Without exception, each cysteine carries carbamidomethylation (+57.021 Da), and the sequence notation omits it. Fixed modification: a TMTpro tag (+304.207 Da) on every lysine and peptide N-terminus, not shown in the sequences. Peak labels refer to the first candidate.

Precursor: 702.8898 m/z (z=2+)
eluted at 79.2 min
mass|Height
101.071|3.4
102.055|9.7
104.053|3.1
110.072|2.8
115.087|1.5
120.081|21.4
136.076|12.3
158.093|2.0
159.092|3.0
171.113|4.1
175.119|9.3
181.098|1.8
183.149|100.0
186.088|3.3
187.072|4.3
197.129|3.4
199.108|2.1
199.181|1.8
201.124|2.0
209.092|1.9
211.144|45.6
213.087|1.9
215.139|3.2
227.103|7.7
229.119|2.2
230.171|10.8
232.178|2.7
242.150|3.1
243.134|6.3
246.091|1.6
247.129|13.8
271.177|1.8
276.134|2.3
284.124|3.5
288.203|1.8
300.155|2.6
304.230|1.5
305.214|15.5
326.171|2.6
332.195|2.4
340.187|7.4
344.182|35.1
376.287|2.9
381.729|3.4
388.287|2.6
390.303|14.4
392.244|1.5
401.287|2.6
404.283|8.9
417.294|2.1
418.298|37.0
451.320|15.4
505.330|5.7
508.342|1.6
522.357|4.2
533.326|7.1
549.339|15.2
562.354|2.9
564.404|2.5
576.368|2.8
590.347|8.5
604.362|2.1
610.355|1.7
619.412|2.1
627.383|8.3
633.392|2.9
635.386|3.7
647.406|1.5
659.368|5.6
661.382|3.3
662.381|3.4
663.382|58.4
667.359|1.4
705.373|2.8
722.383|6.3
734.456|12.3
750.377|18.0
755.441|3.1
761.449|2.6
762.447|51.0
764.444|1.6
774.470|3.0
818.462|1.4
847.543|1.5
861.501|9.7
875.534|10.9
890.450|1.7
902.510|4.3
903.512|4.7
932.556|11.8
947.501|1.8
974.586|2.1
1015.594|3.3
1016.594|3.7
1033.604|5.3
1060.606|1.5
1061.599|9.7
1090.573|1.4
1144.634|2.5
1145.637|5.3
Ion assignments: 102.055 = immonium E; 104.053 = immonium M; 229.119 = y2-H2O; 247.129 = y2; 284.124 = internal GEP; 300.155 = internal LGE; 305.214 = intact tag; 326.171 = y3-H2O; 340.187 = internal EPI; 344.182 = y3; 390.303 = a1; 418.298 = b1; 549.339 = b2; 635.386 = a3; 663.382 = b3; 734.456 = a4; 762.447 = b4; 847.543 = a5; 875.534 = b5; 932.556 = b6; 1033.604 = a7; 1061.599 = b7
Candidates, best first: {"IMNVLGEPID": "99%"}
Elemental formula: C56[13C]7H106N12[15N]2O19S
Monoisotopic mass: 1403.7655 Da
Mass error: -0.3 ppm
Share of listed intensity explained: 41%
Bond coverage: 8 of 9
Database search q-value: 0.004
Neutral mass: 1403.765 Da
Specificity: one end was not made by the enzyme

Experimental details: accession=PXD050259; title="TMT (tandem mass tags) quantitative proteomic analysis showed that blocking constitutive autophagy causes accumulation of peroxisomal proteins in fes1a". The sample is from Arabidopsis thaliana. The sample: material: seedlings; medium: MS solid medium. Digested with trypsin. Instrument and fragmentation method: Q Exactive HF, HCD.